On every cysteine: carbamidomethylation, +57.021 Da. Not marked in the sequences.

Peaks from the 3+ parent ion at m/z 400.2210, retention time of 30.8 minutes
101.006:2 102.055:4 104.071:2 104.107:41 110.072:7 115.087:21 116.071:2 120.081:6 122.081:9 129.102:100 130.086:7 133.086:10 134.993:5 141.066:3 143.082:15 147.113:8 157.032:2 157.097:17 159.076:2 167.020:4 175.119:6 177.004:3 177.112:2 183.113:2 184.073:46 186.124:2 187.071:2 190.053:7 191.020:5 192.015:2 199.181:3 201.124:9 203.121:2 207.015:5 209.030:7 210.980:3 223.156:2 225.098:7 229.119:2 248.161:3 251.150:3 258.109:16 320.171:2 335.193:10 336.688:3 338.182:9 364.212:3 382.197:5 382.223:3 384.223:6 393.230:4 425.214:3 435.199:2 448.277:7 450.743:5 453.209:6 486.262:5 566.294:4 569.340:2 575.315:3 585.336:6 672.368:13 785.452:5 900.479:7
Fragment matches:
147.113 y1
248.161 y2
335.193 y3
448.277 y4
585.336 y5
672.368 y6
336.688 y6^2+
785.452 y7
393.230 y7^2+
900.479 y8
450.743 y8^2+
486.262 y9^2+
157.097 b2
130.086 y1-17
116.071 y2-17^2+
384.223 y7-18^2+
129.102 a2
115.087 internal-AA-28
143.082 internal-AA
159.076 internal-AD-28
183.113 internal-LS-18
187.071 internal-AD
201.124 internal-LS
223.156 internal-HI-28
225.098 internal-SH
229.119 internal-DL
251.150 internal-HI
258.109 internal-AAD
320.171 internal-LSH-18
338.182 internal-LSH
425.214 internal-SHIS
453.209 internal-DLSH
110.072 imm(H)
Best hit: GVAADLSHISTK (very strong, 99%)
Modified residues: none
Intensity explained: 61%
Cleavages seen: 10 of 11
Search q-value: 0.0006
Stretches of unproven order: G1-V2

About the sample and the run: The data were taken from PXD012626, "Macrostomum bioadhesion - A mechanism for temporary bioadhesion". In terms of species, the sample is from Macrostomum lignano. Sample details: strain: DV1. Cleavage enzyme: trypsin. MS instrument: Q Exactive | fragmentation: HCD.